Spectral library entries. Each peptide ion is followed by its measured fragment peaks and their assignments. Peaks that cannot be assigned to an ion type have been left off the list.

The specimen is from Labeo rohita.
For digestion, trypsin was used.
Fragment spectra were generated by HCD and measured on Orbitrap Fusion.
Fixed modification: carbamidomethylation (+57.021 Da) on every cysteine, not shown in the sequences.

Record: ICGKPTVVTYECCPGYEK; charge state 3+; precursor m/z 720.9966
129.10 44 y1-H2O
133.04 17 C(cam) immonium
136.07 76 Y immonium
147.11 16 y1
171.11 10 PT-CO internal
186.12 11 GK internal
199.11 11 PT internal
201.12 10 TV internal
237.12 30 TY-CO internal
246.13 16 a2
258.14 11 y2-H2O
265.12 22 TY internal
274.12 24 b2
276.15 10 y2
293.11 12 YE internal
331.14 38 b3
346.15 13 CGK internal
439.21 10 y3
447.19 14 PGYE internal
469.76 15 b9-H2O++
478.76 10 b9++
496.23 12 y4
593.29 100 y5
657.34 10 b6
756.40 40 b7
855.47 21 b8
913.35 62 y7
944.44 10 y16++
956.51 21 b9
1024.39 14 y8-H2O
1042.39 56 y8
1205.45 34 y9
1306.49 32 y10
1405.58 11 y11
Estimated confidence: confident

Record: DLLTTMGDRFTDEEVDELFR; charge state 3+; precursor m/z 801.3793
120.08 6 F immonium
175.12 9 y1
187.14 5 LT-CO internal
197.13 3 LT-H2O internal
201.12 97 a2
215.14 7 LT internal
229.12 69 b2
322.18 5 y2
342.20 18 b3
425.24 5 b4-H2O
435.27 8 y3
443.25 9 b4
526.28 6 b5-H2O
564.31 25 y4
679.34 19 y5
795.70 3 parent-NH3+++
835.88 3 y13++
864.39 35 y14++
907.44 10 y7
929.91 28 y15++
930.41 39 y15++ isotope
971.43 6 y16-H2O++
980.43 57 y16++
1021.95 5 y17-H2O++
1022.45 10 y17-NH3++
1030.96 100 y17++
1036.48 21 y8
1078.49 7 y18-H2O++
1087.50 34 y18++
1088.00 53 y18++ isotope
1151.51 8 y9
1252.55 5 y10
1399.61 4 y11
Estimated confidence: confident

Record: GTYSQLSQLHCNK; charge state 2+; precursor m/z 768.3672
101.07 6 Q immonium
129.10 10 y1-H2O
136.07 92 Y immonium
147.11 8 y1
159.08 7 b2
216.10 19 SQ internal
223.11 5 YS-CO internal
251.10 10 YS internal
261.15 16 y2
298.10 7 HC internal
304.13 39 b3-H2O
322.14 9 b3
329.18 6 SQL internal
361.15 8 YSQ-H2O internal
379.16 8 YSQ internal
391.16 10 b4-H2O
404.16 4 y3-NH3
409.17 13 b4
421.18 37 y3
466.24 7 SQLH internal
519.22 8 b5-H2O
537.22 9 b5
555.28 6 y9-H2O++
555.77 7 y9-NH3++
558.24 56 y4
607.80 18 y10++
632.30 6 b6-H2O
671.33 29 y5
680.82 7 y11-NH3++
689.33 25 y11++
759.36 17 parent-H2O++
782.36 9 y6-NH3
799.38 18 y6
869.39 12 y7-NH3
886.41 100 y7
981.48 5 y8-H2O
982.48 10 y8-NH3
999.50 66 y8
1110.53 17 y9-NH3
1115.54 10 b10
1127.56 13 y9
1197.56 7 y10-NH3
1214.59 44 y10
1275.58 8 b11
1377.64 9 y11
Estimated confidence: confident

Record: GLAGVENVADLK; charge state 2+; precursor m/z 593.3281
129.10 34 y1-H2O
130.08 8 y1-NH3
143.12 100 a2
147.11 19 y1
171.11 56 b2
214.15 20 a3
228.13 11 AGV internal
242.15 21 b3
260.19 21 y2
299.17 15 b4
370.24 13 a5
375.22 12 y3
398.24 7 b5
446.26 18 y4
545.33 9 y5
584.31 9 parent-H2O++
659.37 30 y6
788.41 67 y7
887.47 14 y8
944.50 63 y9
1015.53 42 y10
Estimated confidence: confident